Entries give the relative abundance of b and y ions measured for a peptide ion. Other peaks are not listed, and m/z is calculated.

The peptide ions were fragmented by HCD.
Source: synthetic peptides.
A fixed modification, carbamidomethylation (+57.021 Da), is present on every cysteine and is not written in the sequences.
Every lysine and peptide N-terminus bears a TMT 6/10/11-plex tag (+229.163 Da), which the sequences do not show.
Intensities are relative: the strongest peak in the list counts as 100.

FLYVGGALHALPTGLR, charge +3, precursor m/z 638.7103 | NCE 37
175.119;17 [y1] / 272.166;2 [y5^2] / 345.224;2 [y3] / 377.239;14 [b1] / 432.756;35 [y8^2] / 446.272;3 [y4] / 489.298;2 [y9^2] / 490.323;22 [b2] / 543.325;85 [y5] / 553.327;2 [y11^2] /
581.838;2 [y12^2] / 594.342;37 [b9^2] / 629.861;23 [b10^2] / 631.372;2 [y13^2] / 653.386;38 [b3] / 656.409;57 [y6] / 686.403;8 [b11^2] / 712.904;1 [y14^2] / 727.446;100 [y7] / 752.454;20 [b4] /
809.476;8 [b5] / 864.505;46 [y8] / 866.497;49 [b6] / 937.534;83 [b7] / 977.589;7 [y9] / 1048.626;2 [y10] / 1050.619;65 [b8] / 1105.648;3 [y11] / 1162.669;9 [y12] / 1187.677;1 [b9] /
1261.738;3 [y13] / 1424.801;1 [y14]

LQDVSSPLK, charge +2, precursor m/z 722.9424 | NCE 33
343.254;74 [b1] / 376.276;75 [y1] / 471.313;32 [b2] / 586.340;100 [b3] / 586.413;48 [y3] / 673.445;25 [y4] / 685.408;29 [b4] / 760.477;38 [y5] / 772.440;20 [b5] / 859.545;34 [y6] /
956.525;2 [b7] / 974.572;12 [y7] / 1069.609;9 [b8] / 1102.631;16 [y8]

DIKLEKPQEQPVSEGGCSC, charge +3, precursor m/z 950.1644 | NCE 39
179.048;100 [y1] / 266.081;73 [y2] / 345.197;39 [b1] / 408.273;5 [b3^2] / 426.111;8 [y3] / 458.281;10 [b2] / 464.815;4 [b4^2] / 529.337;12 [b5^2] / 540.154;2 [y5] / 707.965;34 [b6^2] /
756.492;3 [b7^2] / 815.539;20 [b3] / 820.521;15 [b8^2] / 885.042;27 [b9^2] / 928.623;11 [b4] / 949.072;31 [b10^2] / 952.350;2 [y9] / 997.598;4 [b11^2] / 1047.132;5 [b12^2] / 1057.666;17 [b5] /
1155.170;2 [b14^2] / 1414.924;3 [b6]

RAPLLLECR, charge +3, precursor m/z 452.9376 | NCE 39
175.119;92 [y1] / 193.639;76 [b1^2] / 229.158;11 [b2^2] / 277.684;16 [b3^2] / 289.142;3 [y4^2] / 334.226;39 [b4^2] / 335.150;100 [y2] / 386.271;7 [b1] / 390.768;62 [b5^2] / 447.310;38 [b6^2] /
450.752;2 [y7^2] / 464.192;41 [y3] / 486.271;3 [y8^2] / 511.832;39 [b7^2] / 554.361;2 [b3] / 577.276;55 [y4] / 591.847;8 [b8^2] / 667.445;7 [b4] / 690.360;34 [y5] / 780.529;9 [b5] /
803.444;7 [y6] / 893.613;2 [b6] / 900.497;12 [y7] / 971.534;5 [y8] / 1022.656;1 [b7]

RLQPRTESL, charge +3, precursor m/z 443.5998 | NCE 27
132.102;100 [y1] / 193.639;25 [b1^2] / 219.134;89 [y2] / 250.181;11 [b2^2] / 314.211;25 [b3^2] / 351.693;6 [y6^2] / 440.788;8 [b5^2] / 491.311;6 [b6^2] / 499.355;28 [b2] / 555.833;11 [b7^2] /
599.349;17 [b8^2] / 702.378;31 [y6] / 830.437;6 [y7] / 943.521;6 [y8]

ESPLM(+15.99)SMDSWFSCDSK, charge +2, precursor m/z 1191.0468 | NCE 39
359.213;59 [b1] / 376.276;24 [y1] / 446.245;58 [b2] / 463.308;100 [y2] / 543.298;6 [b3] / 578.335;15 [y3] / 656.382;27 [b4] / 738.365;18 [y4] / 803.417;4 [b5] / 825.397;33 [y5] /
890.449;2 [b6] / 972.466;23 [y6] / 1136.516;3 [b8] / 1245.577;19 [y8] / 1360.604;4 [y9] / 1491.645;4 [y10] / 1578.677;3 [y11]

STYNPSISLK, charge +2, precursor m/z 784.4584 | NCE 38
317.202;45 [b1] / 376.276;81 [y1] / 418.250;66 [b2] / 437.284;2 [y6^2] / 489.360;31 [y2] / 576.392;77 [y3] / 581.313;49 [b3] / 689.476;19 [y4] / 695.356;100 [b4] / 792.409;8 [b5] /
873.561;76 [y6] / 879.441;25 [b6] / 987.604;15 [y7] / 992.525;12 [b7] / 1079.557;11 [b8] / 1150.667;6 [y8] / 1192.641;4 [b9] / 1251.715;5 [y9]

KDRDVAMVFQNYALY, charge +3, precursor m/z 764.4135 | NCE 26
182.081;25 [y1] / 295.165;58 [y2] / 351.731;4 [b2^2] / 366.202;4 [y3] / 487.295;6 [b4^2] / 529.266;2 [y4] / 536.829;2 [b5^2] / 572.348;4 [b6^2] / 637.868;12 [b7^2] / 687.402;25 [b8^2] /
760.937;19 [b9^2] / 824.966;33 [b10^2] / 881.987;81 [b11^2] / 963.519;38 [b12^2] / 999.038;100 [b13^2] / 1055.580;13 [b14^2]